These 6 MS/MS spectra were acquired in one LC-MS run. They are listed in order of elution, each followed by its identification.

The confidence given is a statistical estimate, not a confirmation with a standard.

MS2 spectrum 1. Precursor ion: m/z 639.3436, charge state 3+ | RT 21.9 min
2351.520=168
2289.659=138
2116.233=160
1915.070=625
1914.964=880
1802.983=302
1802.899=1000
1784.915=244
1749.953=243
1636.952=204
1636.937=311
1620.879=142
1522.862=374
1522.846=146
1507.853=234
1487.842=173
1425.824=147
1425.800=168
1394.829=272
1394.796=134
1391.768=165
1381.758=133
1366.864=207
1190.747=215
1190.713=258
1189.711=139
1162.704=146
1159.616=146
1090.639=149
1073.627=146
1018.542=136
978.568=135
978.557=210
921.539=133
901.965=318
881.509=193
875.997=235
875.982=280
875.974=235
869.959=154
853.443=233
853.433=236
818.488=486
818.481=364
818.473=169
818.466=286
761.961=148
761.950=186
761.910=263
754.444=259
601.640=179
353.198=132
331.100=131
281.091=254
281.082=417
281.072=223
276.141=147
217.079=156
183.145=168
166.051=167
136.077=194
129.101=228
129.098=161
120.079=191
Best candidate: LPGFYRKTKLVGFQDM[Oxidation]
Posterior probability: 0.90
Theoretical neutral mass: 1915.0026 Da | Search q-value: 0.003 | Observed mass: 1915.009 Da
Peak annotations:
2351.520=168 "unknown"
2289.659=138 "unknown"
2116.233=160 "unknown"
1915.070=625 "unknown"
1914.964=880 "unknown"
1802.983=302 "unknown"
1802.899=1000 "y15"
1784.915=244 "y15-H2O"
1749.953=243 "unknown"
1636.952=204 "unknown"
1636.937=311 "unknown"
1620.879=142 "unknown"
1522.862=374 "unknown"
1522.846=146 "unknown"
1507.853=234 "b13"
1487.842=173 "unknown"
1425.824=147 "unknown"
1425.800=168 "unknown"
1394.829=272 "unknown"
1394.796=134 "unknown"
1391.768=165 "unknown"
1381.758=133 "unknown"
1366.864=207 "unknown"
1190.747=215 "unknown"
1190.713=258 "unknown"
1189.711=139 "unknown"
1162.704=146 "unknown"
1159.616=146 "unknown"
1090.639=149 "unknown"
1073.627=146 "b9-H2O"
1018.542=136 "unknown"
978.568=135 "unknown"
978.557=210 "unknown"
921.539=133 "unknown"
901.965=318 "y15++"
881.509=193 "unknown"
875.997=235 "unknown"
875.982=280 "b15++"
875.974=235 "unknown"
869.959=154 "y15-CH4SO++"
853.443=233 "y14++"
853.433=236 "unknown"
818.488=486 "unknown"
818.481=364 "unknown"
818.473=169 "b14++"
818.466=286 "unknown"
761.961=148 "unknown"
761.950=186 "unknown"
761.910=263 "unknown"
754.444=259 "b13++"
601.640=179 "y15+++"
353.198=132 "unknown"
331.100=131 "unknown"
281.091=254 "unknown"
281.082=417 "y2"
281.072=223 "unknown"
276.141=147 "unknown"
217.079=156 "y2-CH4SO"
183.145=168 "a2"
166.051=167 "y1"
136.077=194 "imm Y"
129.101=228 "unknown"
129.098=161 "unknown"
120.079=191 "imm F"

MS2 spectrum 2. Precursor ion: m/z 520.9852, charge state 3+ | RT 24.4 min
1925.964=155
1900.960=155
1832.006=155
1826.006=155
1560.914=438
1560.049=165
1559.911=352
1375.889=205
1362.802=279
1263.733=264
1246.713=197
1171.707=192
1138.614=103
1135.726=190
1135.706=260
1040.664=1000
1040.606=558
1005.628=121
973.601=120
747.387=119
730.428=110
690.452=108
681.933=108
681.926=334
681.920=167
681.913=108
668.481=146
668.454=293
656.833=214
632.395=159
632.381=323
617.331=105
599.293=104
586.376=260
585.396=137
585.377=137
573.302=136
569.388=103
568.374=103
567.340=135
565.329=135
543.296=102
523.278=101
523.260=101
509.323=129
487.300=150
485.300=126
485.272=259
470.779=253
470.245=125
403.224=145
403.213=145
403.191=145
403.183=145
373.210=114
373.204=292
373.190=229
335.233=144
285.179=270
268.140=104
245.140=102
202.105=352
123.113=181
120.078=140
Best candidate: TPVQLVALIRHGTR
Posterior probability: 0.90
Theoretical neutral mass: 1559.9260 Da | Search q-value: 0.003 | Observed mass: 1559.934 Da
Peak annotations:
1925.964=155 "unknown"
1900.960=155 "unknown"
1832.006=155 "unknown"
1826.006=155 "unknown"
1560.914=438 "precursor"
1560.049=165 "unknown"
1559.911=352 "unknown"
1375.889=205 "unknown"
1362.802=279 "y12"
1263.733=264 "y11"
1246.713=197 "y11-NH3"
1171.707=192 "unknown"
1138.614=103 "unknown"
1135.726=190 "unknown"
1135.706=260 "y10"
1040.664=1000 "unknown"
1040.606=558 "unknown"
1005.628=121 "y9-NH3"
973.601=120 "unknown"
747.387=119 "unknown"
730.428=110 "y13++"
690.452=108 "unknown"
681.933=108 "unknown"
681.926=334 "unknown"
681.920=167 "y12++"
681.913=108 "unknown"
668.481=146 "unknown"
668.454=293 "unknown"
656.833=214 "unknown"
632.395=159 "unknown"
632.381=323 "y11++"
617.331=105 "unknown"
599.293=104 "unknown"
586.376=260 "unknown"
585.396=137 "unknown"
585.377=137 "unknown"
573.302=136 "unknown"
569.388=103 "unknown"
568.374=103 "y10++"
567.340=135 "unknown"
565.329=135 "unknown"
543.296=102 "unknown"
523.278=101 "unknown"
523.260=101 "unknown"
509.323=129 "unknown"
487.300=150 "y13+++"
485.300=126 "unknown"
485.272=259 "unknown"
470.779=253 "unknown"
470.245=125 "y4"
403.224=145 "unknown"
403.213=145 "unknown"
403.191=145 "unknown"
403.183=145 "unknown"
373.210=114 "unknown"
373.204=292 "unknown"
373.190=229 "unknown"
335.233=144 "unknown"
285.179=270 "unknown"
268.140=104 "unknown"
245.140=102 "unknown"
202.105=352 "unknown"
123.113=181 "unknown"
120.078=140 "unknown"

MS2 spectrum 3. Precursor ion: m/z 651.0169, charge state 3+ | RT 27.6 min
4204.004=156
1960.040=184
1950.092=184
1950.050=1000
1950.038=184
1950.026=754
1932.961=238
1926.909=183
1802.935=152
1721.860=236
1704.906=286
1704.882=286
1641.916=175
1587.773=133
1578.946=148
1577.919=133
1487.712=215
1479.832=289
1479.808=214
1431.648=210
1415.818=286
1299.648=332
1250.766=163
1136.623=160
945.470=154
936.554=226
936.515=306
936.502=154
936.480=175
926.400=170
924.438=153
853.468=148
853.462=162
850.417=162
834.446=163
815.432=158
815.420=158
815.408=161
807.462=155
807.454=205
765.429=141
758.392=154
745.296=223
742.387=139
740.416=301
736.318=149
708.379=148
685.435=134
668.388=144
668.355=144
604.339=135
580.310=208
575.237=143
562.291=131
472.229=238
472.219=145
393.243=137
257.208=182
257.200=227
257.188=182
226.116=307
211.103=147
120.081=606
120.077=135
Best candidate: M[Oxidation]PQVPVFTVEVKNYGVK
Posterior probability: 0.99
Theoretical neutral mass: 1950.0285 Da | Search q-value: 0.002 | Observed mass: 1950.029 Da
Peak annotations:
4204.004=156 "unknown"
1960.040=184 "unknown"
1950.092=184 "unknown"
1950.050=1000 "unknown"
1950.038=184 "unknown"
1950.026=754 "unknown"
1932.961=238 "unknown"
1926.909=183 "unknown"
1802.935=152 "unknown"
1721.860=236 "unknown"
1704.906=286 "unknown"
1704.882=286 "unknown"
1641.916=175 "unknown"
1587.773=133 "unknown"
1578.946=148 "y14"
1577.919=133 "unknown"
1487.712=215 "unknown"
1479.832=289 "y13"
1479.808=214 "unknown"
1431.648=210 "unknown"
1415.818=286 "unknown"
1299.648=332 "unknown"
1250.766=163 "unknown"
1136.623=160 "y10"
945.470=154 "unknown"
936.554=226 "unknown"
936.515=306 "y8"
936.502=154 "unknown"
936.480=175 "unknown"
926.400=170 "unknown"
924.438=153 "unknown"
853.468=148 "unknown"
853.462=162 "b15++"
850.417=162 "unknown"
834.446=163 "unknown"
815.432=158 "unknown"
815.420=158 "unknown"
815.408=161 "b7"
807.462=155 "y7"
807.454=205 "unknown"
765.429=141 "unknown"
758.392=154 "unknown"
745.296=223 "unknown"
742.387=139 "unknown"
740.416=301 "y13++"
736.318=149 "unknown"
708.379=148 "y6"
685.435=134 "unknown"
668.388=144 "unknown"
668.355=144 "b6"
604.339=135 "b6-CH4SO"
580.310=208 "y5"
575.237=143 "unknown"
562.291=131 "unknown"
472.229=238 "unknown"
472.219=145 "b4"
393.243=137 "unknown"
257.208=182 "unknown"
257.200=227 "unknown"
257.188=182 "unknown"
226.116=307 "unknown"
211.103=147 "unknown"
120.081=606 "imm F"
120.077=135 "unknown"

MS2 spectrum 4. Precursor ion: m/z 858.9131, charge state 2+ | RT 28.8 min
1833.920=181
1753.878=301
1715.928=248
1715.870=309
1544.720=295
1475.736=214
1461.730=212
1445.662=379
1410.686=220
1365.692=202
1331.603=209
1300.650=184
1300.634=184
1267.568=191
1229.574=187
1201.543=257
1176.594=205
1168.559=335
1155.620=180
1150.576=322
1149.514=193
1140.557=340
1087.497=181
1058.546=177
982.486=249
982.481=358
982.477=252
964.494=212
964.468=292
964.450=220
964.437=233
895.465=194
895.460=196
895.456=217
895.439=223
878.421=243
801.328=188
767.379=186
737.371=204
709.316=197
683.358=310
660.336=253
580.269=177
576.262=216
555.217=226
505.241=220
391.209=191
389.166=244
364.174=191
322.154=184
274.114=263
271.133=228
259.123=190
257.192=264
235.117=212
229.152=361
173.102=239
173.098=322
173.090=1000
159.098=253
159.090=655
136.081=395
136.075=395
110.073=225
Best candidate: FPHGITNGASWYNVPG
Posterior probability: 0.90
Theoretical neutral mass: 1715.8056 Da | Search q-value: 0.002 | Observed mass: 1715.812 Da
Peak annotations:
1833.920=181 "unknown"
1753.878=301 "unknown"
1715.928=248 "unknown"
1715.870=309 "unknown"
1544.720=295 "b14"
1475.736=214 "unknown"
1461.730=212 "unknown"
1445.662=379 "b13"
1410.686=220 "unknown"
1365.692=202 "unknown"
1331.603=209 "b12"
1300.650=184 "unknown"
1300.634=184 "unknown"
1267.568=191 "unknown"
1229.574=187 "unknown"
1201.543=257 "unknown"
1176.594=205 "unknown"
1168.559=335 "b11"
1155.620=180 "unknown"
1150.576=322 "b11-H2O"
1149.514=193 "unknown"
1140.557=340 "a11"
1087.497=181 "unknown"
1058.546=177 "unknown"
982.486=249 "unknown"
982.481=358 "unknown"
982.477=252 "b10"
964.494=212 "unknown"
964.468=292 "b10-H2O"
964.450=220 "unknown"
964.437=233 "unknown"
895.465=194 "unknown"
895.460=196 "unknown"
895.456=217 "unknown"
895.439=223 "b9"
878.421=243 "b9-NH3"
801.328=188 "unknown"
767.379=186 "b7"
737.371=204 "unknown"
709.316=197 "unknown"
683.358=310 "unknown"
660.336=253 "unknown"
580.269=177 "unknown"
576.262=216 "b11-NH3++"
555.217=226 "unknown"
505.241=220 "unknown"
391.209=191 "unknown"
389.166=244 "unknown"
364.174=191 "b3-H2O"
322.154=184 "unknown"
274.114=263 "unknown"
271.133=228 "unknown"
259.123=190 "unknown"
257.192=264 "unknown"
235.117=212 "unknown"
229.152=361 "unknown"
173.102=239 "unknown"
173.098=322 "unknown"
173.090=1000 "y2"
159.098=253 "unknown"
159.090=655 "imm W"
136.081=395 "unknown"
136.075=395 "imm Y"
110.073=225 "imm H"

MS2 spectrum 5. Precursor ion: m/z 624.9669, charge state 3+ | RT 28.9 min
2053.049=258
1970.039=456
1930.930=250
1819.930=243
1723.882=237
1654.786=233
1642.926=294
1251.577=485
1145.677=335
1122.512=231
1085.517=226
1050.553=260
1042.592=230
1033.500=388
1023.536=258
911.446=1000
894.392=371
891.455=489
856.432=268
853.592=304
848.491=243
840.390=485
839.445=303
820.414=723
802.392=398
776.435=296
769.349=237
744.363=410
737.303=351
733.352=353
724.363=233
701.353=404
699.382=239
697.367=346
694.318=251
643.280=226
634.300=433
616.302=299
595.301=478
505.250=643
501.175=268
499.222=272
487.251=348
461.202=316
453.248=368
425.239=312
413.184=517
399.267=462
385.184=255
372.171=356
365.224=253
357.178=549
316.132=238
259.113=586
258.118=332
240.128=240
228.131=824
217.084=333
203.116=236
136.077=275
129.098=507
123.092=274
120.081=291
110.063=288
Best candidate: NLEPEWAAAASEVKEQT
Posterior probability: 0.90
Theoretical neutral mass: 1871.8901 Da | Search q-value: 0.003 | Observed mass: 1871.879 Da
Peak annotations:
2053.049=258 "unknown"
1970.039=456 "unknown"
1930.930=250 "unknown"
1819.930=243 "unknown"
1723.882=237 "unknown"
1654.786=233 "unknown"
1642.926=294 "unknown"
1251.577=485 "b12-H2O"
1145.677=335 "unknown"
1122.512=231 "b11-H2O"
1085.517=226 "unknown"
1050.553=260 "unknown"
1042.592=230 "unknown"
1033.500=388 "y10"
1023.536=258 "unknown"
911.446=1000 "b8"
894.392=371 "b8-NH3"
891.455=489 "y8"
856.432=268 "unknown"
853.592=304 "unknown"
848.491=243 "unknown"
840.390=485 "b7"
839.445=303 "unknown"
820.414=723 "y7"
802.392=398 "y7-H2O"
776.435=296 "unknown"
769.349=237 "b6"
744.363=410 "unknown"
737.303=351 "unknown"
733.352=353 "y6"
724.363=233 "unknown"
701.353=404 "y13-H2O++"
699.382=239 "unknown"
697.367=346 "unknown"
694.318=251 "unknown"
643.280=226 "unknown"
634.300=433 "unknown"
616.302=299 "unknown"
595.301=478 "unknown"
505.250=643 "y4"
501.175=268 "unknown"
499.222=272 "unknown"
487.251=348 "y4-H2O"
461.202=316 "unknown"
453.248=368 "unknown"
425.239=312 "unknown"
413.184=517 "internal-PEW"
399.267=462 "unknown"
385.184=255 "unknown"
372.171=356 "unknown"
365.224=253 "unknown"
357.178=549 "b3"
316.132=238 "unknown"
259.113=586 "unknown"
258.118=332 "unknown"
240.128=240 "unknown"
228.131=824 "b2"
217.084=333 "unknown"
203.116=236 "unknown"
136.077=275 "unknown"
129.098=507 "unknown"
123.092=274 "unknown"
120.081=291 "unknown"
110.063=288 "unknown"

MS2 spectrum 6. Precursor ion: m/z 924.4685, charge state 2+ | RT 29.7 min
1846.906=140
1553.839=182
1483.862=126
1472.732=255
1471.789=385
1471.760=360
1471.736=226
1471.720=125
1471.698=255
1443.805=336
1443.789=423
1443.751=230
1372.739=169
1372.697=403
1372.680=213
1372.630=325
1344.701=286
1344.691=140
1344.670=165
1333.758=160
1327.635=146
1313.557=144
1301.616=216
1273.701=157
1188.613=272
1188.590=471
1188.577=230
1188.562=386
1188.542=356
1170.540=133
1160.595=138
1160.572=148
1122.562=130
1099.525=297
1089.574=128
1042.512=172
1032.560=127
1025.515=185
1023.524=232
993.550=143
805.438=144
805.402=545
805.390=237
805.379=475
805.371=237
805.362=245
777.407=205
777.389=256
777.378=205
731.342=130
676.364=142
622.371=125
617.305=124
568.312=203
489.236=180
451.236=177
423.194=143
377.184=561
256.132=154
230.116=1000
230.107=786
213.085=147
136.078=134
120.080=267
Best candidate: NRIEYEPGTGALAVFPN
Posterior probability: 0.90
Theoretical neutral mass: 1846.9214 Da | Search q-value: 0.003 | Observed mass: 1846.922 Da
Peak annotations:
1846.906=140 "unknown"
1553.839=182 "unknown"
1483.862=126 "unknown"
1472.732=255 "unknown"
1471.789=385 "unknown"
1471.760=360 "b14"
1471.736=226 "unknown"
1471.720=125 "unknown"
1471.698=255 "unknown"
1443.805=336 "unknown"
1443.789=423 "unknown"
1443.751=230 "a14"
1372.739=169 "unknown"
1372.697=403 "unknown"
1372.680=213 "b13"
1372.630=325 "unknown"
1344.701=286 "unknown"
1344.691=140 "a13"
1344.670=165 "unknown"
1333.758=160 "unknown"
1327.635=146 "unknown"
1313.557=144 "unknown"
1301.616=216 "b12"
1273.701=157 "unknown"
1188.613=272 "unknown"
1188.590=471 "unknown"
1188.577=230 "unknown"
1188.562=386 "b11"
1188.542=356 "unknown"
1170.540=133 "b11-H2O"
1160.595=138 "unknown"
1160.572=148 "a11"
1122.562=130 "unknown"
1099.525=297 "b10-H2O"
1089.574=128 "unknown"
1042.512=172 "b9-H2O"
1032.560=127 "unknown"
1025.515=185 "y11-H2O"
1023.524=232 "unknown"
993.550=143 "unknown"
805.438=144 "unknown"
805.402=545 "unknown"
805.390=237 "unknown"
805.379=475 "b6"
805.371=237 "unknown"
805.362=245 "unknown"
777.407=205 "unknown"
777.389=256 "a6"
777.378=205 "unknown"
731.342=130 "unknown"
676.364=142 "b5"
622.371=125 "unknown"
617.305=124 "unknown"
568.312=203 "unknown"
489.236=180 "unknown"
451.236=177 "unknown"
423.194=143 "unknown"
377.184=561 "y3"
256.132=154 "internal-PGT"
230.116=1000 "y2"
230.107=786 "unknown"
213.085=147 "y2-NH3"
136.078=134 "imm Y"
120.080=267 "imm F"

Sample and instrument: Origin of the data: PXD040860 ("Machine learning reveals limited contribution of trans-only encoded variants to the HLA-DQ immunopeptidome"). In terms of species, the sample is from Homo sapiens. Recorded for this sample: run type: fraction series; strain: IHW09043; material: HLA-homozygous B lymphoblastoid cells; medium: RPMI with 15% fetal bovine serum and sodium pyruvate; extract: HLA-DQ-bound peptides (SPVL3 antibody affinity eluate); fraction: RP-HPLC fraction 23. Enzyme field: none; sample not digested. MS instrument: TripleTOF 5600.